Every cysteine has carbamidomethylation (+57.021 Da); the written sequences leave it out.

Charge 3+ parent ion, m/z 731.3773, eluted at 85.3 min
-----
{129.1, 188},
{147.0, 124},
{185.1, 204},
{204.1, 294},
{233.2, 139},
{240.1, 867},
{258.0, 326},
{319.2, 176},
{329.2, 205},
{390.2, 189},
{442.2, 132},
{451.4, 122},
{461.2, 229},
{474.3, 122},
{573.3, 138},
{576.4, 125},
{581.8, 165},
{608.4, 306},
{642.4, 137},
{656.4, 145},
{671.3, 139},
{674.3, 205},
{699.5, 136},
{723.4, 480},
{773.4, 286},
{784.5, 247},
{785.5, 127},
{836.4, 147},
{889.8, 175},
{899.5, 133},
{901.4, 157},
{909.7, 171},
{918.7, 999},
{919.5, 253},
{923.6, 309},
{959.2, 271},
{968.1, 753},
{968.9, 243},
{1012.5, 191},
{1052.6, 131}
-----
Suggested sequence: GSIVGTRLDLQESLDFAADGK
Posterior probability: 99%
PTMs: none
Intensity explained: 73%
Backbone bonds with an ion: 17 of 20
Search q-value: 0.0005
Peak labels:
129.1 y1-H2O
147.0 y1
204.1 y2
240.1 b3-H2O
258.0 b3
319.2 y3
329.2 a4
390.2 y4
461.2 y5
608.4 y6
671.3 b7
723.4 y7
784.5 b8
785.5 b8 13C
836.4 y8
889.8 y16^2+
899.5 b9
909.7 y17-H2O^2+
918.7 y17^2+
923.6 y9
959.2 y18-H2O^2+
968.1 y18^2+
1012.5 b10
1052.6 y10

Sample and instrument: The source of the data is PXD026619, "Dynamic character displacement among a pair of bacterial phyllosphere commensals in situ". The study's record names Rhizobium sp. Leaf68 and Sphingomonas sp. Leaf257. The proteins had been digested by trypsin. Note that the data were acquired on Orbitrap Fusion with HCD fragmentation. Expect fragment mass errors of up to 0.5 m/z.